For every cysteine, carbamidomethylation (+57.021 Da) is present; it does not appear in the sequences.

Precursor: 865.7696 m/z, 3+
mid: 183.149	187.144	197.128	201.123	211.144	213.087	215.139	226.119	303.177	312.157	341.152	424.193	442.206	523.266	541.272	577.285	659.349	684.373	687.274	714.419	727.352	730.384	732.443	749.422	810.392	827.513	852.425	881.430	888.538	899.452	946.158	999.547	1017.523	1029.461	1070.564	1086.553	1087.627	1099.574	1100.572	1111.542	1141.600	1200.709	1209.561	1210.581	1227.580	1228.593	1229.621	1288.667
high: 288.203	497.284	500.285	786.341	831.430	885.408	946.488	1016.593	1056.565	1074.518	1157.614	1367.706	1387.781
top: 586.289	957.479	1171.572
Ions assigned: 1171.572 [y12] | 586.289 [y12++] | 1074.518 [y11] | 831.430 [y8] | 213.087 [b2-H2O] | 730.384 [y7] | 1228.593 [b11] | 1210.581 [b11-H2O] | 659.349 [y6] | 312.157 [b3-H2O] | 303.177 [y3] | 577.285 [y12-H2O++] | 442.206 [int. PGWT] | 727.352 [int. PGWTVW] | 852.425 [b8-H2O]
Suggested sequence: ETVPGWTVWTAPVPGGETAEQVGAR, high
PTMs: none | Calculated mass: 2594.2765 Da | Precursor error: +4.0 ppm | Intensity explained: 31% | Cleavages seen: 7 of 24 | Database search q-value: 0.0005 | From protein: Phosphoglycerate mutase family protein (FRAAL1530, Q0RQI8) | Residues: 106-130 | Organism: Frankia alni | Neutral mass: 2594.287 Da
Apparently also in the isolation window: EAATAFALPFTDPGAPR/2 at m/z 866.44, with 497.284 [y5] | 957.479 [y9] | 1070.564 [y10] | 1141.600 [y11] | 1288.667 [y12]

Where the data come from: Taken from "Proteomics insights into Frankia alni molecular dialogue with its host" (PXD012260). organism=Frankia alni ACN14a. The sample: strain: ACN14a. Digestion protease: trypsin. MS instrument: Q Exactive.